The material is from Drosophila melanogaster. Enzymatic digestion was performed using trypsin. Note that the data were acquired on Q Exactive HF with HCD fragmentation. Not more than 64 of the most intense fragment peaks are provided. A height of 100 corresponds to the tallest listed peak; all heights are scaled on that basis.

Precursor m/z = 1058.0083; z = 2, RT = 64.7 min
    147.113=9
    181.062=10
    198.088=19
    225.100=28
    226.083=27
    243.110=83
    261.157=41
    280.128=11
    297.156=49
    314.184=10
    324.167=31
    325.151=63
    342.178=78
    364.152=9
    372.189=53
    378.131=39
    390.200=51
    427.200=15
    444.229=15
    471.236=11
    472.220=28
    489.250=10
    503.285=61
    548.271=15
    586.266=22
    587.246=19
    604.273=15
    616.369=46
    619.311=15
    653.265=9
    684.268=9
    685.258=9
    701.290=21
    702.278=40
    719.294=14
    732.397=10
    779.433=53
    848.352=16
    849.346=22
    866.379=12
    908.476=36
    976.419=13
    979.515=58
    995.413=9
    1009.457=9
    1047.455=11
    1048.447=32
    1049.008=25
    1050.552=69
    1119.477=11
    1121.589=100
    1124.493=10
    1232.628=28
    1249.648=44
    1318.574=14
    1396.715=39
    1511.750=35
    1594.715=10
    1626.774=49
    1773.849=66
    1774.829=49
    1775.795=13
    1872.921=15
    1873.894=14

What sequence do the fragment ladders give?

The precursor ion at m/z 1058.0083 carries charge 2+, so its neutral mass is 2114.002 Da.

y-ion series, C-terminus onward, starting at 19.018 (water plus a proton):
y1 147.113: +128.095 = K
y2 261.157: +114.044 = N
y3 390.200: +129.043 = E
y4 503.285: +113.085 = L/I
y5 616.369: +113.084 = L/I
y6 779.433: +163.064 = Y
y7 908.476: +129.043 = E
y8 979.515: +71.039 = A
y9 1050.552: +71.037 = A
y10 1121.589: +71.037 = A
y11 1249.648: +128.059 = Q
y12 1396.715: +147.067 = F
y13 1511.750: +115.035 = D
y14 1626.774: +115.024 = D
y15 1773.849: +147.075 = F
y16 1872.921: +99.072 = V
Last y ion to whole peptide (MH+): 242.09 = a gap, perhaps N + Q

The b series is read from the N-terminus and starts from a proton (1.007):
b2 243.110: +242.103 = a gap, perhaps N + Q
b3 342.178: +99.068 = V
b4 489.250: +147.072 = F
b5 604.273: +115.023 = D
b7 866.379: +262.106 = a gap, perhaps D + F

Reading, N- to C-terminus: <242.103>VFDDFQAAAEYLLENK (unresolved stretches are given as masses). Mass does not tell L from I, so L stands for either.

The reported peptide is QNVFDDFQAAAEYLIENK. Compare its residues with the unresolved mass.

242.103 Da is QN, whose residues add up to 242.102.
The whole peptide comes to 2113.996 Da, against 2114.002 measured.

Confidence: 0.99
Peak assignments: y1 at 147.113 | b2-18 at 225.100 | b2-17 at 226.083 | b2 at 243.110 | y2 at 261.157 | a3 at 314.184 | b3-18 at 324.167 | b3-17 at 325.151 | b3 at 342.178 | int(AEY) at 364.152 | y3-18 at 372.189 | int(FDD) at 378.131 | y3 at 390.200 | b4-18 at 471.236 | b4-17 at 472.220 | b4 at 489.250 | y4 at 503.285 | b5-18 at 586.266 | b5-17 at 587.246 | b5 at 604.273 | y5 at 616.369 | b6-18 at 701.290 | b6-17 at 702.278 | y6 at 779.433 | b7-17 at 849.346 | b7 at 866.379 | y7 at 908.476 | b8-18 at 976.419 | y8 at 979.515 | b9-18 at 1047.455 | b9-17 at 1048.447 | prec-18(2+) at 1049.008 | y9 at 1050.552 | b10-17 at 1119.477 | y10 at 1121.589 | y11-17 at 1232.628 | y11 at 1249.648 | b12-18 at 1318.574 | y12 at 1396.715 | y13 at 1511.750 | b14-18 at 1594.715 | y14 at 1626.774 | y15 at 1773.849 | y16 at 1872.921